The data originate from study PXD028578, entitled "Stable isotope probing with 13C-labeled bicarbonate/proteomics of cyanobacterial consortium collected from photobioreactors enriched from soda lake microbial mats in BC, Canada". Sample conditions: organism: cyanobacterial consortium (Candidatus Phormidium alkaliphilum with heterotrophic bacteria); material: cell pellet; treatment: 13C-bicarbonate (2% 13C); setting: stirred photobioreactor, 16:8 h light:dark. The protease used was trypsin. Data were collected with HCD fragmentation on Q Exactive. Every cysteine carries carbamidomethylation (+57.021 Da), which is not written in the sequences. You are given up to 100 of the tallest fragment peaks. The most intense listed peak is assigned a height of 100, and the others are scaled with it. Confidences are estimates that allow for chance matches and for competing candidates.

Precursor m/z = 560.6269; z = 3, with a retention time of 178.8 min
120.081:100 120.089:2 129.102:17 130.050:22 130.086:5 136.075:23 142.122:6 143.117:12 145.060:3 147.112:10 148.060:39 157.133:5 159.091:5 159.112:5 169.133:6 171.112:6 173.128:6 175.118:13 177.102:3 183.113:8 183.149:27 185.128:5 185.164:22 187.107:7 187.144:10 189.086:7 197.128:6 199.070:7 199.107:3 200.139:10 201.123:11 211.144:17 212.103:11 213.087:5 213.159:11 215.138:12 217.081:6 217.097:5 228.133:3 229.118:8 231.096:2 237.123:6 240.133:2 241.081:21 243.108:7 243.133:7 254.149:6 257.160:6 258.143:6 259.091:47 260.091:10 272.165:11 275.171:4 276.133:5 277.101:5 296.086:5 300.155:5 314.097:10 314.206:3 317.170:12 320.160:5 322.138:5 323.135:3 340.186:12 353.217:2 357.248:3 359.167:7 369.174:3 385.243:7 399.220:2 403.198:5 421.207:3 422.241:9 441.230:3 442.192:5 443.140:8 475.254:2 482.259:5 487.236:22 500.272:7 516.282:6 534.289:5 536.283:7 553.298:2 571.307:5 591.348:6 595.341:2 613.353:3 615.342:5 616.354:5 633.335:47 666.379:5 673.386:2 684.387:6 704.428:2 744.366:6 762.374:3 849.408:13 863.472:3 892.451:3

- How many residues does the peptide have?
  Residue count: 15.

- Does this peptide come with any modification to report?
  Nope.

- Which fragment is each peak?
  120.08 → imm(F)
129.10 → y1-18
130.09 → y1-17
147.11 → y1
187.14 → a2
197.13 → b2-18
215.14 → b2
254.15 → b3-18
257.16 → y2-18
258.14 → y2-17
275.17 → y2
300.16 → internal LDA
317.17 → y5^2+
357.25 → a4
385.24 → b4
399.22 → internal GLLD
422.24 → y3
536.28 → y4
595.34 → b6-18
613.35 → b6
633.34 → y5
666.38 → b7-18
684.39 → b7
744.37 → y6-18
762.37 → y6
849.41 → y7

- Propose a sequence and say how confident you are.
  LTGLLDAFSEPNFQK (confidence 0.99)

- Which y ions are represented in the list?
  y1, y2, y3, y4, y5, y6 and y7.

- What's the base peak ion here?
  The peak at m/z 120.081 is the ion imm(F), which here means the immonium ion of phenylalanine.

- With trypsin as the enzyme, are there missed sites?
  The peptide contains none.